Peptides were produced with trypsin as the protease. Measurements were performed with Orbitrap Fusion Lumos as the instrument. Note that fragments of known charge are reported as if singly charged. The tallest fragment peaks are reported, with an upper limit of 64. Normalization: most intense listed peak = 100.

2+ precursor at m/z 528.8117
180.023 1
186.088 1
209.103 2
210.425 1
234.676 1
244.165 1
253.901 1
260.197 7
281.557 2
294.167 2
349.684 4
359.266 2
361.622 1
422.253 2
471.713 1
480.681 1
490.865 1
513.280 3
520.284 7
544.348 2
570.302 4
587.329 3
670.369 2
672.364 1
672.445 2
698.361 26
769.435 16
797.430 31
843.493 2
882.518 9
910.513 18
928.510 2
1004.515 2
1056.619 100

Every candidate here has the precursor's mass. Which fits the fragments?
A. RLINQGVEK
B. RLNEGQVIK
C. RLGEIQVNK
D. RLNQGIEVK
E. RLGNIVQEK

Choice B, RLNEGQVIK.

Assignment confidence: 99%
Peak identities: 186.09 [internal GQ]; 244.17 [y4++]; 260.20 [y2]; 349.68 [b6++]; 359.27 [y3]; 513.28 [b4]; 544.35 [y5]; 570.30 [b5]; 670.37 [a6]; 698.36 [b6]; 769.44 [a7]; 797.43 [b7]; 882.52 [a8]; 910.51 [b8]; 1056.62 [prec]